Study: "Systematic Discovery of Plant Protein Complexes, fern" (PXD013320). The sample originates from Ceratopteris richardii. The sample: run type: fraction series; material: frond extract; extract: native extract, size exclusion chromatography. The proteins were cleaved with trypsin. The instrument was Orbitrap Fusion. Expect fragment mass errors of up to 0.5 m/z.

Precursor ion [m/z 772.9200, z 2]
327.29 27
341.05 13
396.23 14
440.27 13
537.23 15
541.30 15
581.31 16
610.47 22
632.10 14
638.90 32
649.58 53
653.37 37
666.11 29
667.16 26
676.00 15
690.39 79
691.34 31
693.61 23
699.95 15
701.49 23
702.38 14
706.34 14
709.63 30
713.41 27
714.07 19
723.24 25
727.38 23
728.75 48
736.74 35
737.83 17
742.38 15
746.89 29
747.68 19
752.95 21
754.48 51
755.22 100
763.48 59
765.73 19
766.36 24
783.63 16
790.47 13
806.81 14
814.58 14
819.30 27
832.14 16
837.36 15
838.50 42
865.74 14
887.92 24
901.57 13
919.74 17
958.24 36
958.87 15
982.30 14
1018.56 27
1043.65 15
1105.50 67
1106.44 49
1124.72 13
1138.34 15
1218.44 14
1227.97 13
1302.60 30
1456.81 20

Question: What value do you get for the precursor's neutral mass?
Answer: With 1.00728 as the proton mass, (m/z − 1.00728) × 2 = 1543.825 Da.

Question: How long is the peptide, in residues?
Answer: Residue count: 14.

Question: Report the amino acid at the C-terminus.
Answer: Residue: lysine (K).

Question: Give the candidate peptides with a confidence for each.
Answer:
  VNLISVTQPYGEPK - 99%

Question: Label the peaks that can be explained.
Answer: 690.39 (y6), 1018.56 (y9), 1105.50 (y10), 1218.44 (y11), 327.29 (b3), 440.27 (b4), 727.38 (b7), 901.57 (y8-H2O), 838.50 (b8-NH3), 763.48 (precursor-H2O²⁺), 691.34 (y6+i), 1106.44 (y10+i)

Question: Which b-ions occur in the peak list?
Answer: b3, b4 and b7.

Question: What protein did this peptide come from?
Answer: Small ribosomal subunit protein uS3c (rps3, A0A097A0A6), residues 112 to 125; number of other genes with the same peptide: 8.

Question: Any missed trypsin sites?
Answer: It has none.